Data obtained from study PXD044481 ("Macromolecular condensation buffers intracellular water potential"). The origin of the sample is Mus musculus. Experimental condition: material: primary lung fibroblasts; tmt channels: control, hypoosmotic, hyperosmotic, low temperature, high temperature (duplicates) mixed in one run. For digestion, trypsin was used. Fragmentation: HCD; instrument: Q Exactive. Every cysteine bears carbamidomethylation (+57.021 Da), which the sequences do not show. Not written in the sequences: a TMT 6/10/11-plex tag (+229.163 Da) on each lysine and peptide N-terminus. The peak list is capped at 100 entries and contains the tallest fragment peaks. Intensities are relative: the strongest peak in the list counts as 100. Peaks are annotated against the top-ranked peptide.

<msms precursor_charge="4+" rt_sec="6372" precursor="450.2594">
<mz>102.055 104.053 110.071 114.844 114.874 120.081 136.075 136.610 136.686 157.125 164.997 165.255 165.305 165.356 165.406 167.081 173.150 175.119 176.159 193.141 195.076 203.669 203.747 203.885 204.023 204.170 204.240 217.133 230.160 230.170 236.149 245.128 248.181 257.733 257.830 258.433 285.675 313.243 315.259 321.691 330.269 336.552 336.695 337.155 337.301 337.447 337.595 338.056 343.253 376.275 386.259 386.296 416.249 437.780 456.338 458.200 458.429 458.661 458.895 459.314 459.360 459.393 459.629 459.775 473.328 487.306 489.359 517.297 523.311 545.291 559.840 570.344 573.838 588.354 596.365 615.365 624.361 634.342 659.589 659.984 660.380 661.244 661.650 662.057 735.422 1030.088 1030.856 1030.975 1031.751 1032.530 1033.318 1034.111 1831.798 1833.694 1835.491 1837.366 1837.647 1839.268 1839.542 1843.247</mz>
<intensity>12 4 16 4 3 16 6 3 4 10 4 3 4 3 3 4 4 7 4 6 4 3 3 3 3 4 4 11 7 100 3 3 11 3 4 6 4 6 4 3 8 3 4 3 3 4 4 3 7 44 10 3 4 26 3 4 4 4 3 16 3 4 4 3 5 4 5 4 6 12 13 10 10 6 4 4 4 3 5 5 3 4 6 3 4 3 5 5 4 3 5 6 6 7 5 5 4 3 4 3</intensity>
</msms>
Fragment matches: whole tag (230.170); y1 (376.275); immonium F (120.081); y2-CH4SO (459.314); b2 (545.291); immonium E (102.055); b5++ (573.838); y3-CH4SO (588.354); y2 (523.311); b1 (416.249); a2 (517.297); y4-CH4SO (735.422); immonium M (104.053); y3-H2O (634.342)
Interpretation: WEKPFEM(+15.99)K
Probability correct: 98%
Calculated mass: 1797.0104 Da
Share of listed intensity explained: 35%
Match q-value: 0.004
Protein match: Alpha-1-antiproteinase (SERPINA1, P34955)
Species: Bos taurus